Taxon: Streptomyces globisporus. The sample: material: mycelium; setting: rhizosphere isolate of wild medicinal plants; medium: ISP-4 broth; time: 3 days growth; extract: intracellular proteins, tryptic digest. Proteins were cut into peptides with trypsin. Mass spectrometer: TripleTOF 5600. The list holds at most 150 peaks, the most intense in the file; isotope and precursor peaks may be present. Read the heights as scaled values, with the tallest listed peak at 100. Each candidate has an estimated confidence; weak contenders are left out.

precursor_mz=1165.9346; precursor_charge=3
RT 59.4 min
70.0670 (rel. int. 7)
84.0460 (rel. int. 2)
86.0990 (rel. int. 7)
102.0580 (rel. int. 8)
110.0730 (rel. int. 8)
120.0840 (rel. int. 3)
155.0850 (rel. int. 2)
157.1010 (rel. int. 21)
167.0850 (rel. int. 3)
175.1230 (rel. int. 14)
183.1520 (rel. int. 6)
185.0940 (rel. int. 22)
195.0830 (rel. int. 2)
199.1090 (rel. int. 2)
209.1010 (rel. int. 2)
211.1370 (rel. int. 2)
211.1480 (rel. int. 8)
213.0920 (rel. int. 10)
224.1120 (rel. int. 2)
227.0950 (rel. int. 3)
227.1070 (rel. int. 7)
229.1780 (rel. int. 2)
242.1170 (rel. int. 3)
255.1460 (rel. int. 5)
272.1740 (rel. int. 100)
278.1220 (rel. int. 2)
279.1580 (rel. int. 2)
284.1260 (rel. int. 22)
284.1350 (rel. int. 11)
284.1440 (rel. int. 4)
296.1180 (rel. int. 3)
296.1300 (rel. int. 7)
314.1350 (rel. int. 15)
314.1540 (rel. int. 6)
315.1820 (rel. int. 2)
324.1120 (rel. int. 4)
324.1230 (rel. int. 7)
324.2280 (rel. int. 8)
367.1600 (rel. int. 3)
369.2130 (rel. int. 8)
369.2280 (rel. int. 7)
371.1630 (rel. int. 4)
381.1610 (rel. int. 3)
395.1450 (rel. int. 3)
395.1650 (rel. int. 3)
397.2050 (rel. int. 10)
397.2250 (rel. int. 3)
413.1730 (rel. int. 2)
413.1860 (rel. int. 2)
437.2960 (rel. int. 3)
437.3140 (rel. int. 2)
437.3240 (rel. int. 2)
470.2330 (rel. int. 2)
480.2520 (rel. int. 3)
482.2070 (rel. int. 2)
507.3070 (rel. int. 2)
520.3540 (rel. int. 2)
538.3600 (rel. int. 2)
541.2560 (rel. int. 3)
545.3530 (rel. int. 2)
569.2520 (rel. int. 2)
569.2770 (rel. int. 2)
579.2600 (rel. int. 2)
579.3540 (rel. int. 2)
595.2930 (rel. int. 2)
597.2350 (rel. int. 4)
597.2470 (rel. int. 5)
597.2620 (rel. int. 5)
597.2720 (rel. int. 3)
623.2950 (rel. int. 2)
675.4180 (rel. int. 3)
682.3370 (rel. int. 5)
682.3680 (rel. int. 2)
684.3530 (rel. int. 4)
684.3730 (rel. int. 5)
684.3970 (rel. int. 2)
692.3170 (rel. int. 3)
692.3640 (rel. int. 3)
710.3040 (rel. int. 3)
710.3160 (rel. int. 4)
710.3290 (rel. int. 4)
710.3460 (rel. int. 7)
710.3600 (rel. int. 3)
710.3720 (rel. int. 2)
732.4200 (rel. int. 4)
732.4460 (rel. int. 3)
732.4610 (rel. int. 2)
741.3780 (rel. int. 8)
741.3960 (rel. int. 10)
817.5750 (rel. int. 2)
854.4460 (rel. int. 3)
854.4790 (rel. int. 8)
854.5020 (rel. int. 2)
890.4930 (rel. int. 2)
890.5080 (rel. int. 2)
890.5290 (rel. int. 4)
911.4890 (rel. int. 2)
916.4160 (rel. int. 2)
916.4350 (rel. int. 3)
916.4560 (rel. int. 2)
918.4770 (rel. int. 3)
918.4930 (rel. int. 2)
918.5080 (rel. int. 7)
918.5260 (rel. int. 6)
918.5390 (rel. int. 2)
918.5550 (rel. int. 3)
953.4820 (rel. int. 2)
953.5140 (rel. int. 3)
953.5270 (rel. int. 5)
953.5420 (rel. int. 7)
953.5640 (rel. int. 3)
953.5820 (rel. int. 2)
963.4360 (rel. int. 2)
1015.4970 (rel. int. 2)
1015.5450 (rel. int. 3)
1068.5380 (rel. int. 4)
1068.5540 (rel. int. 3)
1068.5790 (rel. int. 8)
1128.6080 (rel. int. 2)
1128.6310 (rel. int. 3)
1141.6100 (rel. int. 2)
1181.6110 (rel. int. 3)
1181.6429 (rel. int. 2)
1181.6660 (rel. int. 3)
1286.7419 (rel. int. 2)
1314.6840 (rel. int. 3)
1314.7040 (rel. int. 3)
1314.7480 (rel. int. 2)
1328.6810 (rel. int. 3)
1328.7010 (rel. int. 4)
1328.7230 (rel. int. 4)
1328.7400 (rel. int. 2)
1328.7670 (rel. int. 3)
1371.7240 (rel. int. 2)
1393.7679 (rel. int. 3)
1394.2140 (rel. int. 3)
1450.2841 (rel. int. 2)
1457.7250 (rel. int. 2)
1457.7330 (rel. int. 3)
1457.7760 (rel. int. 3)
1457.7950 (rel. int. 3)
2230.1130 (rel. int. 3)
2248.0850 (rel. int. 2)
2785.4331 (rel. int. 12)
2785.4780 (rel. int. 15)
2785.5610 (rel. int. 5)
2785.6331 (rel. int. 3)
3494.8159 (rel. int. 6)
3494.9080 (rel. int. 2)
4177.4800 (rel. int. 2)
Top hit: SPEPDAIPLILTHGWPGSVAEFLDVIGPLSDPR
How sure: highly likely
Elemental formula: C161H247N39O48
Monoisotopic mass: 3494.8086 Da
Precursor mass error: -7.6 ppm
Share of listed intensity explained: 44%
From protein: Epoxide hydrolase (Q8GMH6)
Location: 85-117
Neutral mass: 3494.782 Da
Order not shown by the fragments: S1-P2, P4-A6, P8-A20, P28-D31
Labelled peaks:
| m/z | ion |
|---|---|
| 70.0670 | immonium P |
| 84.0460 | immonium E-H2O |
| 86.0990 | immonium L/I |
| 110.0730 | immonium H |
| 120.0840 | immonium F |
| 157.1010 | a2 |
| 167.0850 | b2-H2O |
| 175.1230 | y1 |
| 185.0940 | b2 |
| 242.1170 | int PGS |
| 255.1460 | y2-NH3 |
| 272.1740 | y2 |
| 284.1260 | int PDA |
| 296.1300 | b3-H2O |
| 314.1350 | b3 |
| 324.2280 | int IPL |
| 413.1730 | int EPDA |
| 437.3140 | int IPLI |
| 597.2470 | b6 |
| 684.3730 | y6 |
| 710.3290 | b7 |
| 741.3960 | y7 |
| 854.4790 | y8 |
| 953.5420 | y9 |
| 1015.5450 | b10-H2O |
| 1068.5790 | y10 |
| 1128.6310 | b11-H2O |
| 1181.6660 | y11 |
| 1328.7230 | y12 |
| 1393.7679 | y26++ |
| 1450.2841 | y27++ |
| 1457.7760 | y13 |